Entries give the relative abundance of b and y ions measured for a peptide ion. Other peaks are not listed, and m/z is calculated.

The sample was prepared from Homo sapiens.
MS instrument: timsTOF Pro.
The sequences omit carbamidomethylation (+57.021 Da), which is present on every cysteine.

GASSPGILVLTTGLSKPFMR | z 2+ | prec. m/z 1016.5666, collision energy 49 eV
457.204	21	b6
550.281	47	y4
570.288	43	b7
678.376	15	y5
683.372	66	b8
765.408	30	y6
782.441	43	b9
878.492	40	y7
895.525	100	b10
935.513	30	y8
996.572	18	b11
1036.561	28	y9
1137.609	28	y10
1250.693	33	y11
1267.726	8	b14
1349.761	10	y12
1462.845	24	y13

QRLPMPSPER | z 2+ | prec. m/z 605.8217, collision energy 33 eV
398.251	75	b3
401.214	62	y3
585.299	38	y5
626.344	21	b5
716.340	100	y6
813.392	40	y7
926.476	90	y8

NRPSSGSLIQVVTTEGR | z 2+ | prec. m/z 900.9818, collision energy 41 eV
563.278	100	y5
662.347	22	y6
761.415	42	y7
799.406	46	b8
889.474	20	y8
912.490	44	b9
1002.558	84	y9
1238.685	66	b12

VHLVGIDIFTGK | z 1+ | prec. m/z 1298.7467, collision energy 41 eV
350.219	38	b3
565.334	43	y5
680.361	31	y6
734.420	15	b7
793.445	40	y7
847.504	100	b8
850.467	37	y8
994.572	56	b9
1152.641	97	b11